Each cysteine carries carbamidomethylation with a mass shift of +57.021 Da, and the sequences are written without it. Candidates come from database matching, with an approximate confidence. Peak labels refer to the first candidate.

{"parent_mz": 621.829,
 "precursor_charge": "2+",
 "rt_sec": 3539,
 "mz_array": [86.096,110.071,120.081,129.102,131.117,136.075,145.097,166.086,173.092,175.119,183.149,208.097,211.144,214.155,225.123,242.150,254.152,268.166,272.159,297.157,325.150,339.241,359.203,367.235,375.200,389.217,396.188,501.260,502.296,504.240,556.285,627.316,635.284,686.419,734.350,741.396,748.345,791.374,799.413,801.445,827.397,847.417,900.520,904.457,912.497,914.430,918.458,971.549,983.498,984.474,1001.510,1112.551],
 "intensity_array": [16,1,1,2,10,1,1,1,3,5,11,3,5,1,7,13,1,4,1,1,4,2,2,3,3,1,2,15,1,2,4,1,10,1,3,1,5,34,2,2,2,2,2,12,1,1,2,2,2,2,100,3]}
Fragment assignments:
L/I immonium	86.096
y1	175.119
int. PL-CO	183.149
int. PL	211.144
a2	214.155
b2-NH3	225.123
b2	242.150
int. PLG	268.166
int. PLGV	367.235
y3	375.200
y7^2+	396.188
y9^2+	501.260
y4	504.240
y10-H2O^2+	556.285
int. PLGVME	627.316
y5	635.284
y6	734.350
y7	791.374
y8	904.457
y9-H2O	983.498
y9-NH3	984.474
y9	1001.510
y10-NH3	1112.551
Sequence: IQPLGVMEAER
How sure: 99%
Modifications: none | Chemical formula: C53H91N15O17S | Calculated monoisotopic mass: 1241.6438 Da | Explained intensity: 81% | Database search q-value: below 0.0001 | Source protein: Peptidase, M28 family protein (TGME49_225850, S8F0T7) | Protein's organism: Toxoplasma gondii | Observed mass: 1241.643 Da | Order taken from the database: I1-Q2, A9-E10

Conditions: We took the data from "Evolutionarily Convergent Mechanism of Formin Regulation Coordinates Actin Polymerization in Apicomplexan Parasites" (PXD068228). Derived from Toxoplasma gondii ME49. Recorded for this sample: strain: ME49; extract: in-gel tryptic digest. Cleaved with trypsin. Source instrument: Orbitrap Eclipse.